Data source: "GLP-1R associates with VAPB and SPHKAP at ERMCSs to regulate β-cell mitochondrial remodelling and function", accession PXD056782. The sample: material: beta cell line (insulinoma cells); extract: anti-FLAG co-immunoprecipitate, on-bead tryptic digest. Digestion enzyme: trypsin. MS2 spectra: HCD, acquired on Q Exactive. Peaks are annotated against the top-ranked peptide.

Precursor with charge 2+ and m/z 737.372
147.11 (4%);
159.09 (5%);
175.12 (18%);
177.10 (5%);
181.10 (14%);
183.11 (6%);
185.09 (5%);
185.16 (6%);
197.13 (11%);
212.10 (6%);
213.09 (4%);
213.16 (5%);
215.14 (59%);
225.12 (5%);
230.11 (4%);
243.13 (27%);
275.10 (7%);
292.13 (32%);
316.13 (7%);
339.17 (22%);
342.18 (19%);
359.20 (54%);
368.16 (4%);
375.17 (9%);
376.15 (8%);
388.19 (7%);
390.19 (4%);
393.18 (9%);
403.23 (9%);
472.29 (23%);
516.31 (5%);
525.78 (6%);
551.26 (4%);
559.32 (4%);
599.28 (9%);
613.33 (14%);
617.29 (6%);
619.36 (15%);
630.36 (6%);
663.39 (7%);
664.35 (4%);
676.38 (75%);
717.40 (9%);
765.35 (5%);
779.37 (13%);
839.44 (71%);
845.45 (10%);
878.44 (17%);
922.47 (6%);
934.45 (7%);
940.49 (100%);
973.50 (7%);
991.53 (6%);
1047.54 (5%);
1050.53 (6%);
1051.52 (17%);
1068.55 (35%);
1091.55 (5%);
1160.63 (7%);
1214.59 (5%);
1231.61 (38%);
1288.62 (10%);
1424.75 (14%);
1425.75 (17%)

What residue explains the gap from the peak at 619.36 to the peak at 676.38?
The residue mass of glycine (G) is 57.02, which matches the gap of 57.02.

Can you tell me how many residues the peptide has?
12 residues long.

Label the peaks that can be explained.
175.12 is y1 +R, 359.20 is y3 +PS, 472.29 is y4 +L, 619.36 is y5 +F, 676.38 is y6 +G, 839.44 is y7 +Y, 940.49 is y8 +T, 1068.55 is y9 +Q, 1231.61 is y10 +Y, 243.13 is b2 +EI, 342.18 is y3-NH3, 922.47 is y8-H2O, 1050.53 is y9-H2O, 1051.52 is y9-NH3, 525.78 is y9-H2O++, 1214.59 is y10-NH3, 225.12 is b2-H2O, 388.19 is b3-H2O, 617.29 is b5-H2O, 215.14 is a2, 185.09 is int. PS, 212.10 is int. QT-H2O, 230.11 is int. QT, 292.13 is int. YQ, 368.16 is int. YGF, 375.17 is int. YQT-H2O, 393.18 is int. YQT

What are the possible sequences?
#1 EIYQTYGFLPSR, 99%

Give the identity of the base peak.
The peak at m/z 940.49 comes from y8, that is, the last 8 residues (TYGFLPSR), charge 1+.

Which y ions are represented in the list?
y1, y3, y4, y5, y6, y7, y8, y9 and y10.